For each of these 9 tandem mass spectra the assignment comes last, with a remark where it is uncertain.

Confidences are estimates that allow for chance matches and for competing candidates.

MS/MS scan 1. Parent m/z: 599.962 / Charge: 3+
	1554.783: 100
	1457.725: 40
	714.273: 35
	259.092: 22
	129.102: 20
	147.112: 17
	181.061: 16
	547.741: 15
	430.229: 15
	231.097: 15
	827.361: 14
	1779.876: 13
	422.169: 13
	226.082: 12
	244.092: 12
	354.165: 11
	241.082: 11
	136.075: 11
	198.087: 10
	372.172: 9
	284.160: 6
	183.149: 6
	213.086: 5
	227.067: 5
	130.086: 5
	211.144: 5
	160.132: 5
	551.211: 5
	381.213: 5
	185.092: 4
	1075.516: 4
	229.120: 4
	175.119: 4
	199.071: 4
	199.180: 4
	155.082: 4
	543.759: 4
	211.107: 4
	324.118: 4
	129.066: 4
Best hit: QDPPSVVVTSHQAPGEK + a sodium ion in place of a proton (+21.982 Da) (site open) (40%)
Assignments: y1 +K 147.112; y10 1075.516; y14 1457.725; y15 +P 1554.783; b2 +QD 244.092; y1-H2O 129.102; y1-NH3 130.086; b2-H2O 226.082; b2-NH3 227.067; b3-NH3 324.118; PSV internal 284.160; PPSV internal 381.213

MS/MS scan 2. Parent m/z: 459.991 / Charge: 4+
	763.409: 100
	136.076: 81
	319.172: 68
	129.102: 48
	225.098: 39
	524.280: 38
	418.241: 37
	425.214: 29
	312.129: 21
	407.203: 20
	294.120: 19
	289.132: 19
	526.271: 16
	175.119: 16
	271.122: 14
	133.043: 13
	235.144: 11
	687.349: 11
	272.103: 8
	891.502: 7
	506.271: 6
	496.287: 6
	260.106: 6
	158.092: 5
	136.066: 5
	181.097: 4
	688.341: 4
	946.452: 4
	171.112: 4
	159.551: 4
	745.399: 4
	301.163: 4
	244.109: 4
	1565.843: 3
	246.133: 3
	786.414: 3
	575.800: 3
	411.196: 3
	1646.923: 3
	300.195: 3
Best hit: SHSLVYVC[Carbamidomethyl]KPTFVGSR (99%)
Assignments: y1 +R 175.119; y3 +GS 319.172; y4 +V 418.241; y7 +PTF 763.409; y8 +K 891.502; y9^2+ +C[Carbamidomethyl] 526.271; y10^2+ +V 575.800; b2 +SH 225.098; b3 +S 312.129; b4 +L 425.214; b5 +V 524.280; b6 +Y 687.349; b7 +V 786.414; b8 +C[Carbamidomethyl] 946.452; y1-NH3 158.092; y3-H2O 301.163; y7-H2O 745.399; b3-H2O 294.120; b4-H2O 407.203; b5-H2O 506.271; a5 496.287; VC[Carbamidomethyl] internal 260.106; C[Carbamidomethyl]K internal 289.132; imm. C(cam) 133.043; imm. Y 136.076

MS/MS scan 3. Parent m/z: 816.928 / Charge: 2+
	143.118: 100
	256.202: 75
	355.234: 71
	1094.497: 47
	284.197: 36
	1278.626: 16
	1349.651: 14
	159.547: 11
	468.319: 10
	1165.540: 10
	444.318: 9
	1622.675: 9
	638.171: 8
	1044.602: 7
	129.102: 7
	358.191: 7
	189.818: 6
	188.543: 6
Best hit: [Carbamidomethyl]-ILALAPTFEMNPMK (30%)
Assignments: y9 1094.497; y10 +A 1165.540; y11 +L 1278.626; y12 +A 1349.651; b2 +[Carbamidomethyl]-IL 284.197; b3 +A 355.234; b4 +L 468.319; y1-H2O 129.102; a1 143.118; a2 256.202

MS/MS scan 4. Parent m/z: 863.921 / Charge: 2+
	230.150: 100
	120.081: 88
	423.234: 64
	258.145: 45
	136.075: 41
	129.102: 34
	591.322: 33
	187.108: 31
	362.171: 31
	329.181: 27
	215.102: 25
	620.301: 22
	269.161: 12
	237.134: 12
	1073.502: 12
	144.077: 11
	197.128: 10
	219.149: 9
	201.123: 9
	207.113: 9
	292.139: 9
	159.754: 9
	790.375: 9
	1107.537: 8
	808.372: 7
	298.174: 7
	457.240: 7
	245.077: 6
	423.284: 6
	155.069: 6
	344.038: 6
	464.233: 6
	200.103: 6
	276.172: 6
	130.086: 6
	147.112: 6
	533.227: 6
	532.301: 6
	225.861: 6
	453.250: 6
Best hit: [Carbamidomethyl]-SIAQYWLGC[Carbamidomethyl]PAPGHL (70%)
Assignments: y2 +HL 269.161; y4 +PG 423.234; y6 +PA 591.322; y8 +GC[Carbamidomethyl] 808.372; y10 +WL 1107.537; b2 +[Carbamidomethyl]-SI 258.145; b3 +A 329.181; b4 +Q 457.240; b5 +Y 620.301; a2 230.150; AQ internal 200.103; PGH internal 292.139; imm. Y 136.075

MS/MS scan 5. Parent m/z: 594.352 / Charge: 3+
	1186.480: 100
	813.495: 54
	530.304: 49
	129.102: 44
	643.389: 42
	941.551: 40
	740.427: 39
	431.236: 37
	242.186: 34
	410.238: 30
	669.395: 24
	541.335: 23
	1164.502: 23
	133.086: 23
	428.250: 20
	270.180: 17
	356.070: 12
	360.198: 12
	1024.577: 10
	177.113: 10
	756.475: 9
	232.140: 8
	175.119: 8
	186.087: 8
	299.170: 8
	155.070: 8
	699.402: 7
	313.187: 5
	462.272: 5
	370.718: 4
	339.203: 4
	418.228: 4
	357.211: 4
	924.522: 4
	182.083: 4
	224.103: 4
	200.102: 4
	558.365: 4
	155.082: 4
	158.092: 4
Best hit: SLHILSTSKGLIAGNLR selected as M+1 (80%)
Assignments: y1 +R 175.119; y5 530.304; y6 +I 643.389; y7 +L 756.475; y8 +G 813.495; b10 1024.577; y1-NH3 158.092

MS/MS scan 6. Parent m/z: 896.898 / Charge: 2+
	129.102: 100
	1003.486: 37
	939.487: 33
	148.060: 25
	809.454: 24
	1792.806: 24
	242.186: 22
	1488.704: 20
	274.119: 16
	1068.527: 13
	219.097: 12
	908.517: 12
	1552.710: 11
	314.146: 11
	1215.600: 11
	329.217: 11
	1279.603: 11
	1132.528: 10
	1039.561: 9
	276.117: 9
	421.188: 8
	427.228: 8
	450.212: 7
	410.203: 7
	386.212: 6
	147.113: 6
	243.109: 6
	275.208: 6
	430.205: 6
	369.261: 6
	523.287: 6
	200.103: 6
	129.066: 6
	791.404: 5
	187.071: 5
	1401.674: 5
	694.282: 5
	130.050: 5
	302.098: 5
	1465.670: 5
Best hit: QNALLFAEEEDGEAGAE (90%)
Assignments: y1 +E 148.060; y2 +A 219.097; y3 +G 276.117; b2 +QN 243.109; b3 +A 314.146; b4 +L 427.228; y1-H2O 130.050; b4-NH3 410.203; b5-NH3 523.287

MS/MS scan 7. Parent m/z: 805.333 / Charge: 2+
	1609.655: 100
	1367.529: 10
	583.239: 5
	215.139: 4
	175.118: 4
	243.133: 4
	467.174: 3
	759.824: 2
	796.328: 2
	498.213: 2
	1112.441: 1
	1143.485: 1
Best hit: LESDVSAQMEYC[Carbamidomethyl]R, carrying a sodium ion in place of a proton (+21.982 Da) at an undetermined site (40%)
Assignments: y1 +R 175.118; y3 +YC[Carbamidomethyl] 498.213; y9 1143.485; y11 +SD[Cation:Na] 1367.529; b2 +LE 243.133; b4 +SD[Cation:Na] 467.174; b10 1112.441; a2 215.139; parent-H2O^2+ 796.328; parent 1609.655

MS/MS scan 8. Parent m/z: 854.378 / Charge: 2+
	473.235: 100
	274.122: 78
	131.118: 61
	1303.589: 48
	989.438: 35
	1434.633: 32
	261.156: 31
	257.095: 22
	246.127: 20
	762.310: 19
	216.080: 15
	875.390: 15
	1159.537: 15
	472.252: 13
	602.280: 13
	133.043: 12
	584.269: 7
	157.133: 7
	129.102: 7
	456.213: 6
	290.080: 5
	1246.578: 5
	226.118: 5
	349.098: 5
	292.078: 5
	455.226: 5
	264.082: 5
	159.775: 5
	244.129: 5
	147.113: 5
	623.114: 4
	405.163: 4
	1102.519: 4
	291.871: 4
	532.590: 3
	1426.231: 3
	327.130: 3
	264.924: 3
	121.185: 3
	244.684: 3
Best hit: LC[Carbamidomethyl]MGSGLNLC[Carbamidomethyl]EPN[Deamidated]NK (95%)
Assignments: y1 +K 147.113; y2 +N 261.156; y4 +PN[Deamidated] 473.235; y5 +E 602.280; y6 +C[Carbamidomethyl] 762.310; y7 +L 875.390; y8 +N 989.438; y9 +L 1102.519; y10 +G 1159.537; y11 +S 1246.578; y12 +G 1303.589; y13 +M 1434.633; b2 +LC[Carbamidomethyl] 274.122; b3 +M 405.163; y1-H2O 129.102; y2-NH3 244.129; y4-H2O 455.226; y4-NH3 456.213; y5-H2O 584.269; a2 246.127; C[Carbamidomethyl]M-CO internal 264.082; C[Carbamidomethyl]E internal 290.080; C[Carbamidomethyl]M internal 292.078; PN[Deamidated]N internal 327.130; C[Carbamidomethyl]MG internal 349.098; imm. C(cam) 133.043

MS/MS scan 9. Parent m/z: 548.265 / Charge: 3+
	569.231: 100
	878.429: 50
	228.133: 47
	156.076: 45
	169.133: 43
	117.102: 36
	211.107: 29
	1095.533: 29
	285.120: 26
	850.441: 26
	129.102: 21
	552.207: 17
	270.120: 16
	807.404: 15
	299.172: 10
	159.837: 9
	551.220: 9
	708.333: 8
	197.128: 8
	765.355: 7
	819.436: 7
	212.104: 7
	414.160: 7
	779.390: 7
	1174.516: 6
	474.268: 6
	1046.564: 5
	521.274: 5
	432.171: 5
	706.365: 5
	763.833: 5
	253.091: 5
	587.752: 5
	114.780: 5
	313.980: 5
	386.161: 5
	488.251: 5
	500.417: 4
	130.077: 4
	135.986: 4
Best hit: no confident match

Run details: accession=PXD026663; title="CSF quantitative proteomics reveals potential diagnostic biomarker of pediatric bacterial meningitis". Derived from Homo sapiens. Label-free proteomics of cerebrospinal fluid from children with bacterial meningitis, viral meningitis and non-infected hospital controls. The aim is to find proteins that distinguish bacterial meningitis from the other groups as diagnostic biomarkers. Peptides were produced with trypsin as the protease. Spectra from Q Exactive. Where isotope peaks gave a fragment's charge, it was converted to its singly charged m/z.